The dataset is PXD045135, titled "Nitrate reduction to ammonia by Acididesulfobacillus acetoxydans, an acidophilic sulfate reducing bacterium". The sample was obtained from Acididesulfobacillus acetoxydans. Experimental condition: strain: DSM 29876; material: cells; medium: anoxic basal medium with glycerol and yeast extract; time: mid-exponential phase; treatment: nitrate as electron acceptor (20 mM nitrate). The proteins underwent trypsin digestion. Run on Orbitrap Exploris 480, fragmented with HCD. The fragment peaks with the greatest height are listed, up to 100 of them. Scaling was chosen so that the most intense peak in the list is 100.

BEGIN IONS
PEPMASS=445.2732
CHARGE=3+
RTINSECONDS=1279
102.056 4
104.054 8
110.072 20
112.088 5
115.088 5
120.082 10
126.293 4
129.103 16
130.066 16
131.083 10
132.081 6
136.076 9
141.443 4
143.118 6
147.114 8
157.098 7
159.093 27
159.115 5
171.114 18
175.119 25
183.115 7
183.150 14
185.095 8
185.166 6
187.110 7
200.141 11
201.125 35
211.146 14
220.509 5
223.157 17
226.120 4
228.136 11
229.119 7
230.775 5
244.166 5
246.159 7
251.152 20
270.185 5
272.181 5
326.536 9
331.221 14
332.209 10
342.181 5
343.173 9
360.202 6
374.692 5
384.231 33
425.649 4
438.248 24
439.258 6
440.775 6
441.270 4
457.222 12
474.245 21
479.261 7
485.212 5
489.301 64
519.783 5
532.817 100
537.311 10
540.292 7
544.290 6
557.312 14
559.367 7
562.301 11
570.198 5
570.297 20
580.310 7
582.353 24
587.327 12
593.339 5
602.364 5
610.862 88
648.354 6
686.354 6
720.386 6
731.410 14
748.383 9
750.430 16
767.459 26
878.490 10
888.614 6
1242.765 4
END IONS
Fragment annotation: 102.056 (immonium E), 112.088 (immonium R-NH3), 129.103 (GV-CO internal), 143.118 (a2+), 157.098 (GV internal), 159.115 (VS-CO internal), 171.114 (b2+), 175.119 (y1+), 183.150 (PL-CO internal), 185.095 (SP internal), 187.110 (VS internal), 211.146 (PL internal), 270.185 (b3+), 331.221 (y2+), 384.231 (y6++), 440.775 (y7++), 489.301 (y8++), 532.817 (y9++), 540.292 (y4-NH3+), 557.312 (y4+), 582.353 (y10++), 610.862 (y11++), 750.430 (y6-NH3+), 767.459 (y6+)
Candidate: LGVSPLPIPERR 0.99
Elemental formula: C60H104N18O16 | Cleavages seen: 9 of 11 | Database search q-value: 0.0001 | Protein's organism: Acididesulfobacillus acetoxydans | Stretches of unproven order: P7-I8, P9-E10